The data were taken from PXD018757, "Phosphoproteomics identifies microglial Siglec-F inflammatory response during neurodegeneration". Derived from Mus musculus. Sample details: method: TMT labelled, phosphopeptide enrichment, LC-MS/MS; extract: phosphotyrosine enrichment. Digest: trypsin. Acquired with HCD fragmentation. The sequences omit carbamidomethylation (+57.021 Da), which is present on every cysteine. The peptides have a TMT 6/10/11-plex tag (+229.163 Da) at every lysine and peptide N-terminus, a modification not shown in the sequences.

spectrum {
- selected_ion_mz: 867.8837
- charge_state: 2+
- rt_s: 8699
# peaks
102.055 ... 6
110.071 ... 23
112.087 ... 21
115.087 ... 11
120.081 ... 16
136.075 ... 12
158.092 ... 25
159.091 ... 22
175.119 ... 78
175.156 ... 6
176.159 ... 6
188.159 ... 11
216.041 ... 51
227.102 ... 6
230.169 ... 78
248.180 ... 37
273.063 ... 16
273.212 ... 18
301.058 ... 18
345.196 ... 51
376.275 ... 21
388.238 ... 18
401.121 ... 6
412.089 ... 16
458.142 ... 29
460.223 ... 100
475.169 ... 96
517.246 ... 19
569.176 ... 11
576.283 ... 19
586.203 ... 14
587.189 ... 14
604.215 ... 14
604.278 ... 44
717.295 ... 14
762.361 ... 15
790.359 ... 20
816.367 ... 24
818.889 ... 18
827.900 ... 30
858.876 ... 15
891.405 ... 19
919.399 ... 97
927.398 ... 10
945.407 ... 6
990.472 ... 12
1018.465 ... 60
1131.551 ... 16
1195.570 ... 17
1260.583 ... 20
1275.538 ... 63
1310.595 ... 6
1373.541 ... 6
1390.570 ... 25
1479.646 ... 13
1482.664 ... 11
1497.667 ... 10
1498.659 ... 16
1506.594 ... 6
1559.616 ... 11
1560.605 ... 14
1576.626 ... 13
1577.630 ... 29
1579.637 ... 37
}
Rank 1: DDGSWEVIEGY(+79.97)R (near certain)
Modified residues: phosphorylation on Y11
Theoretical neutral mass: 1733.7501 Da
Error: +1.6 ppm
Explained intensity: 74%
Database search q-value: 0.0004
Protein match: Glutamate dehydrogenase 1, mitochondrial (Glud1, P26443)
Location: 125-136
Neutral mass: 1733.753 Da
Stretches of unproven order: G10-Y11
Peak annotations: b_2 460.223, b_6 919.399, y_3 475.169, intact tag 230.169, y_1 175.119, y_10 1275.538, b_7 1018.465, b_1 345.196, immonium Y(ph) 216.041, b_4 604.278, y_3-NH3 458.142, y_11 1390.570, y_1-NH3 158.092, y_6 816.367, immonium W 159.091, immonium R-NH3 112.087, b_5 790.359, b_9 1260.583, a_6 891.405, a_4 576.283, b_3 517.246, internal GY(+79.97) 301.058, parent-H3PO4^2 818.889, b_8 1131.551, internal GY(+79.97)-CO 273.063, parent-H2O^2 858.876, a_5 762.361, y_5 717.295, y_4-H2O 586.203, y_4-NH3 587.189, y_4 604.215, immonium Y 136.075, a_7 990.472, y_7-H2O 927.398, y_2-NH3 401.121, y_7 945.407, immonium E 102.055, y_11-NH3 1373.541